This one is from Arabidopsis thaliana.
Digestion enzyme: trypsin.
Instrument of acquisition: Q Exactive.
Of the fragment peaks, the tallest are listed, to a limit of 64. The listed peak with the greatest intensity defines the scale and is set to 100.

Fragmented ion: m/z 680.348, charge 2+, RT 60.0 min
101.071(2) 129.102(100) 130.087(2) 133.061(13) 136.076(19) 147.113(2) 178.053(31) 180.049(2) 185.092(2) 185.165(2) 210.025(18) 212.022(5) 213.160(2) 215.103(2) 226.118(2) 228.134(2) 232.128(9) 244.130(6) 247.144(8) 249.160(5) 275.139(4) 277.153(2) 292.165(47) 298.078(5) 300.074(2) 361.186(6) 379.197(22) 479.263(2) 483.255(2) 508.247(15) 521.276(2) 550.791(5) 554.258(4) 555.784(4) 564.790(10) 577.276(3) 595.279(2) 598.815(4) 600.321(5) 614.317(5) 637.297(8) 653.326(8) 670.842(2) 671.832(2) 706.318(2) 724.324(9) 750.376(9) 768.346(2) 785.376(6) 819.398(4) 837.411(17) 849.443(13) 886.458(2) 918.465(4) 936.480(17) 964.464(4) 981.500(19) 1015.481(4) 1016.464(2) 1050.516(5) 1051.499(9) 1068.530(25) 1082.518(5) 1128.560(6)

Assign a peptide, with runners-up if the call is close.
YKSPVSSHELVN (prob. 99%)

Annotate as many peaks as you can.
133.061 -> y1 | 232.128 -> y2 | 785.376 -> y7 | 981.500 -> y9 | 1068.530 -> y10 | 598.815 -> y11^2 | 292.165 -> b2 | 379.197 -> b3 | 1015.481 -> b9 | 508.247 -> b9^2 | 1128.560 -> b10 | 564.790 -> b10^2 | 614.317 -> b11^2 | 215.103 -> y2-NH3 | 768.346 -> y7-NH3 | 964.464 -> y9-NH3 | 1050.516 -> y10-H2O | 1051.499 -> y10-NH3 | 275.139 -> b2-NH3 | 361.186 -> b3-H2O | 555.784 -> b10-H2O^2 | 671.832 -> prec-NH3^2 | 185.092 -> SP internal | 185.165 -> LV-CO internal | 213.160 -> LV internal | 479.263 -> HELV internal | 637.297 -> PVSSHE internal | 136.076 -> Imm-Y

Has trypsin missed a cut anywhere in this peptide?
Yes: after K2 (1 in all).

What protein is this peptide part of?
NAD(P)H-quinone oxidoreductase subunit K, chloroplastic (ndhK, P56756), residues 214 to 225.

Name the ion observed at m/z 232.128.
Ion y2 is the peak at m/z 232.128: the last 2 residues (VN), charge 1+.